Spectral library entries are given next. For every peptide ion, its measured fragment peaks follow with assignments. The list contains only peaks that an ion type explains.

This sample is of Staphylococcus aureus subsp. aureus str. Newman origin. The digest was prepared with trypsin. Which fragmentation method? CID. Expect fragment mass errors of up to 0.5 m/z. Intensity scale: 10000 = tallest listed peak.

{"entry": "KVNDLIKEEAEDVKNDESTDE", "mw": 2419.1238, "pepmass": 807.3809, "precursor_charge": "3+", "peak_mz": [635.5, 683.4, 693.0, 742.6, 758.6, 937.5, 982.6, 985.7, 1029.3, 1036.5, 1079.8, 1097.3, 1137.3, 1146.5], "rel": [691, 1436, 2542, 1465, 10000, 1189, 1104, 3271, 2418, 1038, 3618, 1255, 2374, 881], "annotation": ["b11++", "b6", "b12++", "b13++", "b20+++", "y8", "y17++", "b17++", "b18++", "y9", "b19++", "y19++", "b20++", "y20++"]}
Estimated confidence: secure, 99%

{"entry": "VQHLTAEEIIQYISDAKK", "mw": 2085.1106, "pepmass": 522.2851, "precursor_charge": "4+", "peak_mz": [290.2, 412.9, 454.8, 476.7, 502.5, 511.3, 533.3, 548.3, 549.4, 567.9, 590.0, 623.0, 632.1, 650.4, 654.6, 661.5, 704.7, 713.6, 719.1, 754.6, 779.5, 824.5, 825.6, 908.5], "rel": [1012, 1518, 2027, 2994, 2109, 2452, 3856, 3945, 1040, 1712, 8202, 2351, 2694, 1621, 10000, 2345, 1851, 1947, 6265, 6731, 1184, 3627, 1278, 1997], "annotation": ["b5++", "y7++", "b8++", "y8++", "b9-H2O++", "b9++", "y9++", "y5", "y5 isotope", "b10++", "y10++", "b11-H2O++", "b11++", "b6", "y11++", "y6", "b12-H2O++", "b12++", "y12++", "y13++", "b7", "y7", "y7 isotope", "b8"]}
Estimated confidence: secure, 99%